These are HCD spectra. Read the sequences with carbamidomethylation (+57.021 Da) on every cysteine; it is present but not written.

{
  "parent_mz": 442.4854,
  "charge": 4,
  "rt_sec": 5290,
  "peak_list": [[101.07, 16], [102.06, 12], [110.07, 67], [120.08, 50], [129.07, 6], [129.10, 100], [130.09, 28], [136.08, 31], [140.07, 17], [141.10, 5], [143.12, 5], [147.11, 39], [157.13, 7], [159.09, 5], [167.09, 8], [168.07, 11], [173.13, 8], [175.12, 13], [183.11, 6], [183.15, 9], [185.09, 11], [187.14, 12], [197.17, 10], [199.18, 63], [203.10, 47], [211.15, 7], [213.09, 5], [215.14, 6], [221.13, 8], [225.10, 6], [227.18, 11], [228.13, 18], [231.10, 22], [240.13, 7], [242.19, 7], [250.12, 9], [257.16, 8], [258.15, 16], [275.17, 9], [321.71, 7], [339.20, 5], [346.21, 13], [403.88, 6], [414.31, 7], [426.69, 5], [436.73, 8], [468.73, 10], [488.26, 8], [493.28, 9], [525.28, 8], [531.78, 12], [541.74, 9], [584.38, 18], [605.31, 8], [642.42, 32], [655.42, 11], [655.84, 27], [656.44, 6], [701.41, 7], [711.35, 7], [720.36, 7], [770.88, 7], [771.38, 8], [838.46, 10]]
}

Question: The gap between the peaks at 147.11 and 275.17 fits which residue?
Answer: It works out to 128.06, which fits glutamine (Q) (residue mass 128.06).

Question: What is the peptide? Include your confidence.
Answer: LITQ(deam)TFSHHNQLAQK - 99%

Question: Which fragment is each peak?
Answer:
  101.07 imm. Q
  110.07 imm. H
  120.08 imm. F
  129.10 y1-H2O
  130.09 y1-NH3
  147.11 y1
  199.18 a2
  227.18 b2
  257.16 y2-H2O
  258.15 y2-NH3
  275.17 y2
  346.21 y3
  403.88 y10+++
  488.26 y8++
  531.78 y9++
  605.31 y10++
  655.84 y11++
  720.36 y12++
  770.88 y13++
  771.38 y13++ isotope
  838.46 y7